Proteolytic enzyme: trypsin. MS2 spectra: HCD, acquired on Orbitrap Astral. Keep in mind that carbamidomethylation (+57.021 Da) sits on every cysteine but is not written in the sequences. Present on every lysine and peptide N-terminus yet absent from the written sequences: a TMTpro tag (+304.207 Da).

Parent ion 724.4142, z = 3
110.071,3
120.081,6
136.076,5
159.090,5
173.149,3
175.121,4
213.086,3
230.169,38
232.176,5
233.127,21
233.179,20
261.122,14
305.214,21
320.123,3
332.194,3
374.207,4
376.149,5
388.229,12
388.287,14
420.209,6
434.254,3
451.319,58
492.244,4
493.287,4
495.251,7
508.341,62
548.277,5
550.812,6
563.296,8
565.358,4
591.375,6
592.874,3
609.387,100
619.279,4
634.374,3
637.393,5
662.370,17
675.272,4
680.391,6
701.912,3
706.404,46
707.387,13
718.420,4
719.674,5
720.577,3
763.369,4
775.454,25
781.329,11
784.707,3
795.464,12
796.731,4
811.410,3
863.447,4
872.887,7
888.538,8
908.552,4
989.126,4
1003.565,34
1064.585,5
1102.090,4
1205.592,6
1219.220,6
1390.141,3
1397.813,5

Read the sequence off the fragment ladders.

With m/z 724.4142 and charge 3+, the precursor has a neutral mass of 2170.221 Da.

y ladder from the C-terminus, baseline water + proton = 19.018:
y1 451.319: +432.301 = K(+304.21)
y2 637.393: +186.074 = W
y4 795.464: +158.071 = possibly A + S, or G + T (order not shown)
y5 908.552: +113.088 = L/I
Delta mass, final y ion to intact peptide (MH+): 1262.68 = a gap that this step does not resolve

The b series goes from the N-terminus, and its starting value is a proton (1.007):
b1 434.254: +433.247 = E with the terminal +304.21
b2 563.296: +129.042 = E
b3 662.370: +99.074 = V
b4 775.454: +113.084 = L/I
b5 888.538: +113.084 = L/I
b6 1003.565: +115.027 = D

Between the cleavages of b 1003.565 and y 908.552, by the precursor mass: 260.12 = possibly L/I + M(+15.99), or P + Y (order not shown)

From these steps alone: EEVLLD{260.12}L{158.071}WK. L stands for leucine or isoleucine, which have the same mass.

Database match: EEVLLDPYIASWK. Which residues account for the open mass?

PY weighs 260.116, for the gap of 260.12.
AS weighs 158.069, for the gap of 158.071.
Total: 2170.217 Da calculated, 2170.221 Da from the precursor.

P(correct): 99%
What each peak is: 136.076: immonium Y, 159.090: immonium W, 305.214: intact tag, 374.207: PYI internal, 376.149: DPY internal, 434.254: b1, 451.319: y1, 563.296: b2, 634.374: a3, 637.393: y2, 662.370: b3, 718.420: p-H2O+++, 775.454: b4, 795.464: y4, 888.538: b5, 908.552: y5, 1003.565: b6